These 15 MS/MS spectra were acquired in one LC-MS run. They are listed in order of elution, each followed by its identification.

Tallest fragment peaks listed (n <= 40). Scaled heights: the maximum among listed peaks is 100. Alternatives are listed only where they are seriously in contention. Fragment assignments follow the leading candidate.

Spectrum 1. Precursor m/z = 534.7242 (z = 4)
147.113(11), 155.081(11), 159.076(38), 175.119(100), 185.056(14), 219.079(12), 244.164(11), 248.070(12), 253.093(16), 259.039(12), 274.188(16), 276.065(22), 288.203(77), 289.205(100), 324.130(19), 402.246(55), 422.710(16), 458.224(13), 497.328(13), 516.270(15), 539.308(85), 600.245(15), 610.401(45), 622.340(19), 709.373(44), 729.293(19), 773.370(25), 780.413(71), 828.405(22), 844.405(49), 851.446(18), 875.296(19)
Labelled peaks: 159.076 [int(AS)] | 175.119 [y1] | 219.079 [int(M[+15.9949]A)] | 248.070 [a2] | 253.093 [int(DH)] | 274.188 [y2] | 276.065 [b2] | 324.130 [int(ADH)] | 402.246 [y3] | 422.710 [y7++] | 458.224 [y8++] | 539.308 [y4] | 622.340 [y5-CH4SO] | 709.373 [y6-CH4SO] | 773.370 [y6] | 780.413 [y7-CH4SO] | 844.405 [y7] | 851.446 [y8-CH4SO] | 875.296 [b7]
Peptide candidates: {"DC[+57.0215]ADHFEQM[+15.9949]AAASM[+15.9949]HQVR": "very strong"}
Chemical formula: C85H130N28O31S3
Share of listed intensity explained: 64%
Observed mass: 2134.868 Da

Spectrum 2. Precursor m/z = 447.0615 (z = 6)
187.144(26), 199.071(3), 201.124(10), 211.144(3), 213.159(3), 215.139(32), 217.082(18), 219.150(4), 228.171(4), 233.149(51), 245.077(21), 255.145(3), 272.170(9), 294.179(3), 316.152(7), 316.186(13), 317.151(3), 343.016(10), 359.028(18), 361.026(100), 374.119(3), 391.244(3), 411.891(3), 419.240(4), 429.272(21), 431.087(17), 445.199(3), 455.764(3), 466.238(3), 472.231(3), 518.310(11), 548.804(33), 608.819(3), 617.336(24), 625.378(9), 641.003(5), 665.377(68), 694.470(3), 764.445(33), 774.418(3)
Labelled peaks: 201.124 [b2] | 255.145 [y2-NH3] | 272.170 [y2] | 316.152 [b3] | 374.119 [int(DEE)] | 391.244 [y6++] | 411.891 [y9+++] | 445.199 [b4] | 455.764 [y7++] | 472.231 [int(WER)] | 548.804 [y8++] | 608.819 [y9-NH3++] | 617.336 [y9++] | 625.378 [y5] | 764.445 [y6-NH3] | 774.418 [y12++]
Peptide candidates: {"SLDEEAIKEDNSIHWERPQKPR": "strong"}
Chemical formula: C115H181N35O39
Share of listed intensity explained: 25%
Observed mass: 2676.325 Da

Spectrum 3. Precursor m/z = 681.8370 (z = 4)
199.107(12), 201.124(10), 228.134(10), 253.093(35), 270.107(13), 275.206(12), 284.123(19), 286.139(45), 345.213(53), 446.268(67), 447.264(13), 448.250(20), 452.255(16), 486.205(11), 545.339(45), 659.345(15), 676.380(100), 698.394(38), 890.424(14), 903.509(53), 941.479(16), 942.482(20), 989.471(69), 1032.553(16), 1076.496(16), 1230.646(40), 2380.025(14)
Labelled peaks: 199.107 [int(TP)] | 201.124 [int(VT)] | 228.134 [int(GGI)] | 253.093 [b2] | 275.206 [y2] | 446.268 [y4] | 452.255 [y9++] | 545.339 [y5] | 659.345 [y6-NH3] | 676.380 [y6] | 890.424 [b8-H2O] | 903.509 [y9] | 1032.553 [y10] | 1230.646 [y12]
Peptide candidates: {"HDSVHGKFPC[+57.0215]EVTPTEGGIMVGNKK": "strong"}
Chemical formula: C117H186N34O37S2
Share of listed intensity explained: 56%
Observed mass: 2723.319 Da

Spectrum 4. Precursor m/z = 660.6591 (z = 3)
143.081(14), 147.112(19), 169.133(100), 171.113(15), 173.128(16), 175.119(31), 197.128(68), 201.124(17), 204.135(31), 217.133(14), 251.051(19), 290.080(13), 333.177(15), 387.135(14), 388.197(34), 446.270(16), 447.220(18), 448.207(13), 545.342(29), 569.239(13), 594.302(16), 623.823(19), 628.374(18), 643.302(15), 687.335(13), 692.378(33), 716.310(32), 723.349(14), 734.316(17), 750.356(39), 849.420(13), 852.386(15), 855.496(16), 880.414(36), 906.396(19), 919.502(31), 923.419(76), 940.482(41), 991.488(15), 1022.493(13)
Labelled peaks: 147.112 [y1] | 217.133 [a2] | 387.135 [int(PC[+57.0215]E)] | 446.270 [y4] | 545.342 [y5] | 623.823 [y12++] | 628.374 [y6-CH4SO] | 692.378 [y6] | 716.310 [b6-H2O] | 734.316 [b6] | 919.502 [y9]
Peptide candidates: {"FPC[+57.0215]EVTPTEGGIM[+15.9949]VGNKK": "strong"}
Chemical formula: C85H138N22O28S2
Share of listed intensity explained: 24%
Observed mass: 1978.955 Da

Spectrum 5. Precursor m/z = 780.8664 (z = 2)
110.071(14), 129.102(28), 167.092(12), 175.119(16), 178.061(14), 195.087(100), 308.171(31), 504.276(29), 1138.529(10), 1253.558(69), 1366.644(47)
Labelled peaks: 110.071 [H immonium] | 167.092 [a2] | 175.119 [y1] | 195.087 [b2] | 308.171 [b3] | 504.276 [y4] | 1138.529 [y9] | 1253.558 [y10] | 1366.644 [y11]
Peptide candidates: {"GHIDNELYDSIER": "strong"}
Chemical formula: C66H101N19O25
Share of listed intensity explained: 89%
Observed mass: 1559.718 Da

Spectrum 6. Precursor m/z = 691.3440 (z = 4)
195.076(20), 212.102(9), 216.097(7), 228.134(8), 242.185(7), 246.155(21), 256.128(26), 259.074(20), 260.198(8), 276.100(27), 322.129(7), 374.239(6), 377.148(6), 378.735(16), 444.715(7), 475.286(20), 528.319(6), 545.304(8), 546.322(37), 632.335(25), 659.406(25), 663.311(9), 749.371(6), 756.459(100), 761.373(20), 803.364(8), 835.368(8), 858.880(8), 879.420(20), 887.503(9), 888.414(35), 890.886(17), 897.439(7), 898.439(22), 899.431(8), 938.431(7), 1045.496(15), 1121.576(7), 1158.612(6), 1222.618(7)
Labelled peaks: 212.102 [b2-CH4SO] | 216.097 [int(TN)] | 228.134 [int(NL)] | 242.185 [y2-H2O] | 259.074 [b2-NH3] | 260.198 [y2] | 276.100 [b2] | 374.239 [y3] | 377.148 [b3] | 378.735 [y7++] | 475.286 [y4] | 528.319 [y5-H2O] | 546.322 [y5] | 659.406 [y6] | 756.459 [y7] | 887.503 [y8] | 938.431 [b16++] | 1121.576 [y10] | 1158.612 [y11-CH4SO] | 1222.618 [y11]
Peptide candidates: {"M[+15.9949]QTTIKENVDNLHTSM[+15.9949]MPLATNLK": "strong"}
Chemical formula: C115H196N32O40S3
Share of listed intensity explained: 53%
Observed mass: 2761.347 Da

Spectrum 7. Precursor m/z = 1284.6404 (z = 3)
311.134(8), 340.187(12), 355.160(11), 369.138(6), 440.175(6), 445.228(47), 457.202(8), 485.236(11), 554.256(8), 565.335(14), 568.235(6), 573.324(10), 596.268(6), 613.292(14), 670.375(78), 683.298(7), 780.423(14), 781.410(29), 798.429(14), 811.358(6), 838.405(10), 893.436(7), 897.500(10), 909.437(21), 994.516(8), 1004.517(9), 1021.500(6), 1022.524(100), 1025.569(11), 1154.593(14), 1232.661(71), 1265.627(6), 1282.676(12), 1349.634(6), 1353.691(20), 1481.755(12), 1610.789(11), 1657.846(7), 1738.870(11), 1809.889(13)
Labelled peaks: 340.187 [int(LPE)] | 355.160 [int(PEQ)] | 445.228 [y4] | 457.202 [int(EQAQ)] | 485.236 [b5] | 554.256 [int(PEQAQ)] | 565.335 [int(PKPLE)] | 573.324 [y5] | 596.268 [b6-NH3] | 613.292 [b6] | 670.375 [y6] | 683.298 [int(PEQAQE)] | 780.423 [y7-H2O] | 781.410 [y7-NH3] | 798.429 [y7] | 838.405 [b8] | 897.500 [y8] | 909.437 [b9] | 1004.517 [b10-H2O] | 1022.524 [b10] | 1025.569 [y9] | 1154.593 [y10] | 1232.661 [b12] | 1265.627 [y11-NH3] | 1282.676 [y11] | 1349.634 [b25++] | 1353.691 [y12] | 1481.755 [y13] | 1610.789 [y14] | 1657.846 [b16] | 1738.870 [y15] | 1809.889 [y16]
Peptide candidates: {"KGSPDQPQALPLPEQAQEQAQEQAQEQVQPKPLES": "very strong"}
Chemical formula: C164H263N47O60
Share of listed intensity explained: 92%
Observed mass: 3850.899 Da

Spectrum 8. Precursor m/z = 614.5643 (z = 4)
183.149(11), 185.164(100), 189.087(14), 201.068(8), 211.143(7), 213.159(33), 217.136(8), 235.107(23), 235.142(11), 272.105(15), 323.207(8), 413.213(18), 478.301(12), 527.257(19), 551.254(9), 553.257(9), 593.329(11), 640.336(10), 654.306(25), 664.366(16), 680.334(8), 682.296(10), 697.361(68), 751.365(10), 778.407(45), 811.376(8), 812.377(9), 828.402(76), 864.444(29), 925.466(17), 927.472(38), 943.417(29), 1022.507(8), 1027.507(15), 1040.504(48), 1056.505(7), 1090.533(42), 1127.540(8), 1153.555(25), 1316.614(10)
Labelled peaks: 183.149 [int(PI-CO)] | 185.164 [a2] | 211.143 [int(PI)] | 213.159 [b2] | 323.207 [int(PPK)] | 413.213 [y3] | 527.257 [y4] | 553.257 [int(PPKDD)] | 640.336 [y5] | 654.306 [int(PPKDDT)] | 680.334 [y6-NH3] | 697.361 [y6] | 811.376 [y7-NH3] | 828.402 [y7] | 927.472 [y8] | 1090.533 [y9]
Peptide candidates: {"VIMSAPPKDDTPIYVMGINHEK": "strong"}
Chemical formula: C109H175N27O33S2
Share of listed intensity explained: 55%
Observed mass: 2454.228 Da

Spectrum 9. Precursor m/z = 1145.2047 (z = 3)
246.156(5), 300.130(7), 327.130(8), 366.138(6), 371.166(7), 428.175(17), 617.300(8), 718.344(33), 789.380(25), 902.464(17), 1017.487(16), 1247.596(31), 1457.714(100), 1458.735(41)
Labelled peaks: 246.156 [y2] | 300.130 [int(ANN)] | 327.130 [int(NPD)] | 371.166 [int(ANNA)] | 428.175 [int(TNPD)] | 617.300 [y5] | 718.344 [y6] | 789.380 [y7] | 902.464 [y8] | 1017.487 [y9] | 1457.714 [y13]
Peptide candidates: {"IANNAAETTYGDLTNPDNTPITEDLATNEQAR": "strong"}
Chemical formula: C142H225N41O58
Share of listed intensity explained: 76%
Observed mass: 3432.592 Da

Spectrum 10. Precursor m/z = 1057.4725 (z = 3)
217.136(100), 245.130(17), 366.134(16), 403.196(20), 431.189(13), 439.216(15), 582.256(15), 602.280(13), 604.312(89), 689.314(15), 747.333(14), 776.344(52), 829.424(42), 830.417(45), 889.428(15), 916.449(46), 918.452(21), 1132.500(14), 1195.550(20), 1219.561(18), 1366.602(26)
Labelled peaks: 217.136 [a2] | 245.130 [b2] | 439.216 [y3] | 602.280 [y4] | 689.314 [y5] | 776.344 [y6] | 889.428 [y7] | 1132.500 [y9] | 1219.561 [y10] | 1366.602 [y11]
Peptide candidates: {"IMSDYPQQFHSNLQDFSDQLSSYYEK": "strong"}
Chemical formula: C141H200N34O48S
Share of listed intensity explained: 46%
Observed mass: 3169.396 Da

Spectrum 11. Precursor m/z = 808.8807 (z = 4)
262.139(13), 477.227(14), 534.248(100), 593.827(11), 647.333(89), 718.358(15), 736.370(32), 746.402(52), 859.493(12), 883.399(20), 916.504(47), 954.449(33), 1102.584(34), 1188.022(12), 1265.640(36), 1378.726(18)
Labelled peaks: 262.139 [y2] | 477.227 [y4] | 534.248 [y5] | 647.333 [y6] | 718.358 [b7-H2O] | 736.370 [b7] | 746.402 [y7] | 859.493 [y8] | 883.399 [b8] | 916.504 [y9] | 954.449 [b9] | 1102.584 [y10] | 1265.640 [y11] | 1378.726 [y12]
Peptide candidates: {"NVAHNSLM[+15.9949]AM[+15.9949]AEETGEHLYWGLVLGSQDK": "strong"}
Chemical formula: C139H214N38O47S2
Share of listed intensity explained: 96%
Observed mass: 3231.494 Da

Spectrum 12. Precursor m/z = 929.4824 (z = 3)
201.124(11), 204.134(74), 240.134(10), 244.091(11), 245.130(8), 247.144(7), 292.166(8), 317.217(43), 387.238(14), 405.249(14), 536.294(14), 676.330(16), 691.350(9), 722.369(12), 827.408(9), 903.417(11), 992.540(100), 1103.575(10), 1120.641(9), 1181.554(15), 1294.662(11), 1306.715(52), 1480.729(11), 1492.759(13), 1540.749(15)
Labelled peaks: 201.124 [int(LS)] | 204.134 [y2] | 245.130 [int(LM)] | 292.166 [b2] | 317.217 [y3] | 387.238 [b3-H2O] | 405.249 [b3] | 536.294 [b4] | 676.330 [int(PNTSYI)] | 722.369 [b5] | 992.540 [y9] | 1120.641 [y10] | 1181.554 [b10] | 1294.662 [b11] | 1306.715 [y12] | 1480.729 [b12] | 1492.759 [y13]
Peptide candidates: {"KYLMWGLSSDLWGEKPNTSYIIGK": "strong"}
Chemical formula: C130H196N30O36S
Share of listed intensity explained: 84%
Observed mass: 2785.425 Da

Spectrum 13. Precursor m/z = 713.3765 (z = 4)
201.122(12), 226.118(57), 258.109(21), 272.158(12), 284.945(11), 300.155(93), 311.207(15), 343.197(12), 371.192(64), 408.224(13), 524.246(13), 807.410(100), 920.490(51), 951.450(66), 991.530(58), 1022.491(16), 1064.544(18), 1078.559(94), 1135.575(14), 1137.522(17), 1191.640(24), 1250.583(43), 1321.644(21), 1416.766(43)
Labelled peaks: 201.122 [int(LS)] | 226.118 [int(PGA)] | 258.109 [int(ADA)] | 272.158 [a3] | 300.155 [b3] | 343.197 [a4] | 371.192 [b4] | 807.410 [y7] | 920.490 [y8] | 991.530 [y9] | 1078.559 [y10] | 1191.640 [y11] | 1321.644 [b14] | 1416.766 [y14]
Peptide candidates: {"IADALASAAGHLDDLPGALSALSDLHAHK": "strong"}
Chemical formula: C124H200N36O41
Share of listed intensity explained: 74%
Observed mass: 2849.477 Da

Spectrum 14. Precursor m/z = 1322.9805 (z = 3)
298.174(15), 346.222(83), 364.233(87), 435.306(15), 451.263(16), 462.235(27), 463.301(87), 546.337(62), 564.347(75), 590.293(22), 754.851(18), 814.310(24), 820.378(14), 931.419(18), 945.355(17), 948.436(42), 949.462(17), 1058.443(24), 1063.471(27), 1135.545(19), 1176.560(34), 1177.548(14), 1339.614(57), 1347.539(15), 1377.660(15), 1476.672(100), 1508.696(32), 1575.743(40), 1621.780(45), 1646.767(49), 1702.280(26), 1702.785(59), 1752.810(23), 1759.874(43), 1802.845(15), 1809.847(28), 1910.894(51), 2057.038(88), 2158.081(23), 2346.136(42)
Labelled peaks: 298.174 [int(VTP)] | 346.222 [b3-H2O] | 364.233 [b3] | 435.306 [a4] | 462.235 [y3] | 463.301 [b4] | 546.337 [b5-H2O] | 564.347 [b5] | 590.293 [y4] | 754.851 [b14++] | 820.378 [y6] | 931.419 [y7-NH3] | 948.436 [y7] | 1063.471 [y8] | 1135.545 [b11] | 1176.560 [y9] | 1339.614 [y10] | 1377.660 [b13] | 1476.672 [y11] | 1508.696 [b14] | 1575.743 [y12] | 1621.780 [b15] | 1646.767 [y13] | 1702.280 [y30++] | 1702.785 [y30++ isotope] | 1752.810 [y31++] | 1759.874 [y14] | 1809.847 [b17] | 1910.894 [b18] | 2057.038 [y17] | 2158.081 [y18] | 2346.136 [y20]
Peptide candidates: {"HLIVTPAGC[+57.0215]GEQNMIGMTPTVIAVHYLDQTEQWEK": "very strong"}
Chemical formula: C174H272N46O54S3
Share of listed intensity explained: 91%
Observed mass: 3965.920 Da

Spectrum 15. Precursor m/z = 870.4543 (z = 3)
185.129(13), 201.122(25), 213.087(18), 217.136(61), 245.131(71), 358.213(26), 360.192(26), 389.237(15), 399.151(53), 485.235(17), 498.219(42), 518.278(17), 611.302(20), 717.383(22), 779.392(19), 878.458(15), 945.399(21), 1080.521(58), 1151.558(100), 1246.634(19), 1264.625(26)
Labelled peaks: 185.129 [int(IA)] | 213.087 [int(PD)] | 217.136 [a2] | 245.131 [b2] | 358.213 [b3] | 389.237 [y3] | 399.151 [int(PDGE)] | 498.219 [int(PDGEV)] | 518.278 [y4] | 611.302 [int(PDGEVI)] | 779.392 [y6] | 878.458 [y7] | 1080.521 [y9] | 1151.558 [y10] | 1246.634 [b11] | 1264.625 [y11]
Peptide candidates: {"MLIYTILPDGEVIADSVNFEIEK": "strong"}
Chemical formula: C119H189N25O38S
Share of listed intensity explained: 84%
Observed mass: 2608.341 Da

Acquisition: The peptides come from proteins digested with trypsin. Instrument = Q Exactive Plus.